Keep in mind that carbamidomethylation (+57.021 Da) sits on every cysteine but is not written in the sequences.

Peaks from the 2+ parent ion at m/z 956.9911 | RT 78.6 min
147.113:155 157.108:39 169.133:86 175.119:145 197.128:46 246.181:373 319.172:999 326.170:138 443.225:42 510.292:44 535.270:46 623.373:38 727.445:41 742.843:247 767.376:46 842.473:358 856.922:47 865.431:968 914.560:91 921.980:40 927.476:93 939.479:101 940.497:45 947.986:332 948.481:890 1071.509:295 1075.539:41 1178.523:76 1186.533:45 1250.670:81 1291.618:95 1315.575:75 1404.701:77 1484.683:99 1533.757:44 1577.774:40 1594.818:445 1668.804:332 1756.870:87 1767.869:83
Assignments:
mz,ion
175.119,y1 +R
319.172,y3 +SG
1071.509,y9
1186.533,y10 +D
1315.575,y11 +E
1756.870,y15
727.445,b6
842.473,b7 +D
1594.818,b13
157.108,y1-H2O
939.479,b8-H2O
1577.774,b13-NH3
947.986,parent-H2O++
948.481,parent-NH3++
Best hit: RSLLKEDDVYIFDSGR (90%)
Modifications: none | Mass error: -0.7 ppm | Bonds covered: 6 of 15 | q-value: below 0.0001 | From protein: Gelsolin-like domain-containing protein (NEMVEDRAFT_v1g243391, A7S7K4) | Taxon: Nematostella vectensis | Neutral mass: 1911.968 Da

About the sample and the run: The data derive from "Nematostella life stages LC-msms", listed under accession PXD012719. Species: Nematostella vectensis. Digestion: trypsin. Data were collected with HCD fragmentation on Q Exactive.